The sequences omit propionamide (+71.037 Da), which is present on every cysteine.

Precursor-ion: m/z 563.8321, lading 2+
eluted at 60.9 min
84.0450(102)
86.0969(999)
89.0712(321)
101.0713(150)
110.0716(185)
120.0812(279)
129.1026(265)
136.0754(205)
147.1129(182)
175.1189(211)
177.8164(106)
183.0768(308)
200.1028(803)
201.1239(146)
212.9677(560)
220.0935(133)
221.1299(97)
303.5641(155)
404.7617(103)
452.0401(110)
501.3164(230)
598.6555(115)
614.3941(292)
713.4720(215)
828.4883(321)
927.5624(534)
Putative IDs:
- AQVDVLAAALR | 99%
Mods: none
Precursor error: -0.9 ppm
Backbone bonds with an ion: 6 of 10
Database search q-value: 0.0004
Source protein: Serine/threonine-protein phosphatase 4 regulatory subunit 1 (PPP4R1, A0AAA9RZ41)
Organism: Bos taurus
Residues whose order the peaks leave open: A1-Q2, A7-L10
Explained peaks: 84.0450 imm(Q-NH3); 86.0969 imm(L/I); 101.0713 imm(Q); 175.1189 y1; 183.0768 b2-NH3; 200.1028 b2; 501.3164 y5; 614.3941 y6; 713.4720 y7; 828.4883 y8; 927.5624 y9

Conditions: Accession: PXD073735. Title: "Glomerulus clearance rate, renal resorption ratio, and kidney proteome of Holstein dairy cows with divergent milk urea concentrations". The sample was prepared from Bos taurus. Conditions of this sample: strain: German Holstein; material: kidney cortex and medulla; medium: total mixed ration, 15% crude protein. Protease for the digest: trypsin. Acquisition was done on Q Exactive HF.